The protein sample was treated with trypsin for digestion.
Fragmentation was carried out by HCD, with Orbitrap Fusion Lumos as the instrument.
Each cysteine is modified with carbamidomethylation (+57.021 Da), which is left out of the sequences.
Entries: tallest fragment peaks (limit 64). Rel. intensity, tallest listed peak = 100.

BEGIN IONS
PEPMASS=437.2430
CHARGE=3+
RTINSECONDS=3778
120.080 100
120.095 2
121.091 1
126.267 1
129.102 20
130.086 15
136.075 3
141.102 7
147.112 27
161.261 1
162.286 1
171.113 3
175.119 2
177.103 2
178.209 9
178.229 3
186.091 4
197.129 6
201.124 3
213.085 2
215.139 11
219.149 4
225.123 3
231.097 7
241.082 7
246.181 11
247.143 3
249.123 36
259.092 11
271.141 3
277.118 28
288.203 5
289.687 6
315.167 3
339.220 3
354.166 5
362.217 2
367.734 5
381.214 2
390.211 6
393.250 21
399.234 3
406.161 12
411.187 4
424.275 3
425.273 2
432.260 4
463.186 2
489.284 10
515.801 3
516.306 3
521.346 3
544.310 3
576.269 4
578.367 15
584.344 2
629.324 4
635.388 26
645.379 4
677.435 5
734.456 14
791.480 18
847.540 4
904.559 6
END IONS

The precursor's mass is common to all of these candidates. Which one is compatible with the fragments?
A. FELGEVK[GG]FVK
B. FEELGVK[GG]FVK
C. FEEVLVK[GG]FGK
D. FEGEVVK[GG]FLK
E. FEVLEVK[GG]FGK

B. Matched b and y ion counts: 10 for A, 12 for B, 4 for C, 5 for D and 2 for E.

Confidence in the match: confident, 99%
Peaks accounted for: imm(F) = 120.080; y1-H2O = 129.102; y1-NH3 = 130.086; y1 = 147.112; int. LG = 171.113; y3++ = 197.129; int. FV-CO = 219.149; int. EE-CO = 231.097; int. EE-H2O = 241.082; y2 = 246.181; int. FV = 247.143; a2 = 249.123; int. EE = 259.092; b2 = 277.118; int. K[GG]F-CO = 362.217; y5++ = 367.734; int. K[GG]F = 390.211; y3 = 393.250; int. GVK[GG] = 399.234; b3 = 406.161; int. VK[GG]F = 489.284; b5 = 576.269; y4 = 635.388; y5 = 734.456; y6 = 791.480; y7 = 904.559